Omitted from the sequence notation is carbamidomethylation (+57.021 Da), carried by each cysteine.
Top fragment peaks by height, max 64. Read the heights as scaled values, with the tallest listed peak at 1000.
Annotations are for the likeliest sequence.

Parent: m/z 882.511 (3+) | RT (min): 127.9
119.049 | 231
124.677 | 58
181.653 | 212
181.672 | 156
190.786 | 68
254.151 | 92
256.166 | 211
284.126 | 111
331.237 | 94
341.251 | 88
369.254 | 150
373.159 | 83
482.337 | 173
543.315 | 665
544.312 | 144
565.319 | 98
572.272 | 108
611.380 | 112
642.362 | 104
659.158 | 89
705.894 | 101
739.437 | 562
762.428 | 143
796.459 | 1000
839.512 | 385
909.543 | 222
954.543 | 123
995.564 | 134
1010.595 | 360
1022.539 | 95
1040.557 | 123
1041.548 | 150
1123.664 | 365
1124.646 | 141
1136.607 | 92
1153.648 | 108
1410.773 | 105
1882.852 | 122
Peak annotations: 331.237 is y3 +ALK; 543.315 is y5 +PD; 796.459 is y8 +GPV; 909.543 is y9 +I; 1010.595 is y10 +T; 1123.664 is y11 +L; 256.166 is b3 +ALA; 369.254 is b4 +L; 482.337 is b5 +L; 611.380 is b6 +E; 739.437 is b7 +Q; 1040.557 is b10 +VDS; 1153.648 is b11 +L; 1022.539 is b10-H2O; 1136.607 is b11-NH3; 254.151 is internal GPV; 284.126 is internal PDA
Proposed sequence: ALALLEQVDSLQQILTIGPVPDALK 99%
Modified residues: none | Explained intensity: 61% | Backbone bonds with an ion: 13 of 24 | Precursor neutral mass: 2644.511 Da | Stretches of unproven order: A1-A3, V8-S10, Q12-I14, G18-V20, P21-D22, A23-K25

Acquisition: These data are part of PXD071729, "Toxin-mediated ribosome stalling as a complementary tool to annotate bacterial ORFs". Organism: Mycobacterium tuberculosis H37Rv. Digestion of the proteins employed trypsin. Mass spectrometer: Orbitrap Eclipse.